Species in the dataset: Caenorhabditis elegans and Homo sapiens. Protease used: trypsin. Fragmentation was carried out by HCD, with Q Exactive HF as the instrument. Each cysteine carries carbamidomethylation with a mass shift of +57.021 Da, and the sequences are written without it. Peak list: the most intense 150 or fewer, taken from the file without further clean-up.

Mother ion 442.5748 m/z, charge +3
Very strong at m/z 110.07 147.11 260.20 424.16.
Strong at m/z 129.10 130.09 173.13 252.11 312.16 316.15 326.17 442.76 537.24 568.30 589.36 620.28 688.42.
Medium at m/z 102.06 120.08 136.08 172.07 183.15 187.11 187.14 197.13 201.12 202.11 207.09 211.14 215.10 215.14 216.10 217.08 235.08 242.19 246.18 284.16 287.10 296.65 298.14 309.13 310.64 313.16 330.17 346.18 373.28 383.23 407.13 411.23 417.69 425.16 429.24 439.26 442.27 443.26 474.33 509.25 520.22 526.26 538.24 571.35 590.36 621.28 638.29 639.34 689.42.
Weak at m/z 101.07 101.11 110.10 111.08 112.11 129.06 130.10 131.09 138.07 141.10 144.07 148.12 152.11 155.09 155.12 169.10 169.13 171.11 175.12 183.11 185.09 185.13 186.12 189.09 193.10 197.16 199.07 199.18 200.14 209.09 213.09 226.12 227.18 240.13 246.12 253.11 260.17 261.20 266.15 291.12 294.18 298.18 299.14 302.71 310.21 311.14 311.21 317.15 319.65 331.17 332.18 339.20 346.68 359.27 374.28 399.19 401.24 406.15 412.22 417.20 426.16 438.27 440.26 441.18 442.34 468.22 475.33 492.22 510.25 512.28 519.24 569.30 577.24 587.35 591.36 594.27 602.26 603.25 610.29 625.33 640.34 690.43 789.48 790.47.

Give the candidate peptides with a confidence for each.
{"HNGDLTVDTIIK": "99%"}

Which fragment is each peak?
424.16 b4 | 147.11 y1 | 110.07 Imm-H | 260.20 y2 | 129.10 y1-H2O | 130.09 y1-NH3 | 537.24 b5 | 589.36 y5 | 252.11 b2 | 312.16 internal DLT-H2O | 620.28 b6-H2O | 173.13 internal TV-CO | 688.42 y6 | 316.15 internal TVD | 330.17 internal DLT | 474.33 y4 | 509.25 a5 | 425.16 b4 M+1 | 287.10 internal NGD | 215.14 internal LT | 590.36 y5 M+1 | 298.14 internal TVD-H2O | 217.08 internal DT | 373.28 y3 | 201.12 internal TV | 215.10 internal VD | 638.29 b6 | 538.24 b5 M+1 | 429.24 internal DLTV | 187.14 y3(2+) | 310.64 b6-H2O(2+) | 172.07 internal NG | 407.13 b4-NH3 | 242.19 y2-H2O | 309.13 b3 | 187.11 internal VD-CO | 520.22 b5-NH3 | 235.08 b2-NH3 | 197.13 internal LT-H2O | 571.35 y5-H2O | 313.16 internal DLT-H2O M+1 | 417.69 b8-H2O(2+) | 406.15 b4-H2O | 789.48 y7 | 199.18 internal II-CO | 319.65 b6(2+) | 148.12 y1 M+1 | 261.20 y2 M+1 | 475.33 y4 M+1 | 510.25 a5 M+1 | 417.20 internal TVDT | 199.07 internal DT-H2O | 189.09 internal DT-CO | 790.47 y7 M+1 | 183.11 internal TV-H2O | 227.18 internal II | 101.11 Imm-K | 311.14 b6-H2O(2+) M+1 | 111.08 Imm-H M+1 | 253.11 b2 M+1 | 291.12 b3-H2O | 610.29 a6 | 131.09 y1-NH3 M+1 | 130.10 y1-H2O M+1 | 374.28 y3 M+1 | 331.17 internal DLT M+1 | 426.16 b4 M+2 | 591.36 y5 M+2 | 299.14 internal TVD-H2O M+1 | 468.22 b9-H2O(2+)

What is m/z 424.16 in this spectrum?
At m/z 424.16: b4, corresponding to the first 4 residues (HNGD), charge 1+.

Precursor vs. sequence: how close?
The calculated m/z is 442.5735, so the error is +2.9 ppm.

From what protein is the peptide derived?
Large ribosomal subunit protein uL11 (rpl-12, P61866, Caenorhabditis elegans), residues 100 to 111.